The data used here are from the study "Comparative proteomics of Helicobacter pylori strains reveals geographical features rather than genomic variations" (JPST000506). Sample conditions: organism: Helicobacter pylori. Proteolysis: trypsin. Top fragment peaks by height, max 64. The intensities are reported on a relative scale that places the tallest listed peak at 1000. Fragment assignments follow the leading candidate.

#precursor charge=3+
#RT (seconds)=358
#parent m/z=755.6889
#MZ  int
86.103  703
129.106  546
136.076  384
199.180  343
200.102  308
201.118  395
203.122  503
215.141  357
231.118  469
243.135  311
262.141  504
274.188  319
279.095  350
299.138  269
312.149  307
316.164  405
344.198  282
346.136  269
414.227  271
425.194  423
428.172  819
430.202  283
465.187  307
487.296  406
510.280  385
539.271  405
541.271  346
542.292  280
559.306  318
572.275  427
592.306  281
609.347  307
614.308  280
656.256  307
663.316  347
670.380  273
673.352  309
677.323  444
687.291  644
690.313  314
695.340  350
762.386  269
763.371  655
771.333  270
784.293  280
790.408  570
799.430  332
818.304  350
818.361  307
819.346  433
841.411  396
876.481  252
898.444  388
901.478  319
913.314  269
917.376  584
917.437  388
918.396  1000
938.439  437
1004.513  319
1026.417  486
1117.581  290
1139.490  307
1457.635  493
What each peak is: 136.076 -> Y immonium, 203.122 -> a2, 231.118 -> b2, 262.141 -> y2, 344.198 -> b3, 425.194 -> y3, 572.275 -> y4, 677.323 -> b6-H2O, 687.291 -> y5, 695.340 -> b6, 790.408 -> b7-H2O, 1457.635 -> y12
Best hit: VMLTYSLPSNEIVMDFYDK 90%
Modified residues: none | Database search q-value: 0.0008 | Protein: Elongation factor 4 (lepA, O25122) | Species: Helicobacter pylori | Precursor neutral mass: 2264.045 Da | Order not fixed by the main ion series: V1-M2, T4-S6, P8-M14, D18-K19